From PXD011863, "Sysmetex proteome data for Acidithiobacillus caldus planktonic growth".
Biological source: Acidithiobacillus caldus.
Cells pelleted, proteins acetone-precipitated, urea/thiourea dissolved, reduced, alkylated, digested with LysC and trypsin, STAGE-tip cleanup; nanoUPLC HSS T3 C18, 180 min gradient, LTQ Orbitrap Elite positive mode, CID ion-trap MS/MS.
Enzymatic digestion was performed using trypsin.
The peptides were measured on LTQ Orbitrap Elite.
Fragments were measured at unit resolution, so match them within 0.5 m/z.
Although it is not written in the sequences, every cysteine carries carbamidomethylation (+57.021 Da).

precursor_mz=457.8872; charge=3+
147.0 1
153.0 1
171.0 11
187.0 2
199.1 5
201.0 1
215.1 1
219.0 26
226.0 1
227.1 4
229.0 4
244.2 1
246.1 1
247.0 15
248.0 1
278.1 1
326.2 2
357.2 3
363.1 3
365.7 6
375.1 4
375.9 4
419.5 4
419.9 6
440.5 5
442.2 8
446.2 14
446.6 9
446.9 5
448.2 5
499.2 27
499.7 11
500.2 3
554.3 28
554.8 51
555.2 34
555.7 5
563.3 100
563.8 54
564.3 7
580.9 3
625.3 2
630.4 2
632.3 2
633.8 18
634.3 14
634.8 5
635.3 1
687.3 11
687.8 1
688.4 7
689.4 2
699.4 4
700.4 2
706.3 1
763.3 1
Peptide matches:
#1 DMQNNHGIAFPK (confidence 98%)
Mods: none
Chemical formula: C59H90N18O18S
Matched intensity: 35%
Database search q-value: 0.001
Measured neutral mass: 1370.640 Da
Residues the ladder does not order: D1-M2, N5-K12
Assignments: y10++ at 563.3, y9++ at 499.2, a2+ at 219.0, b2+ at 247.0, b8-H2O++ at 446.6, y8++ at 442.2, b3+ at 375.1, b2-H2O+ at 229.0, y2-NH3+ at 227.1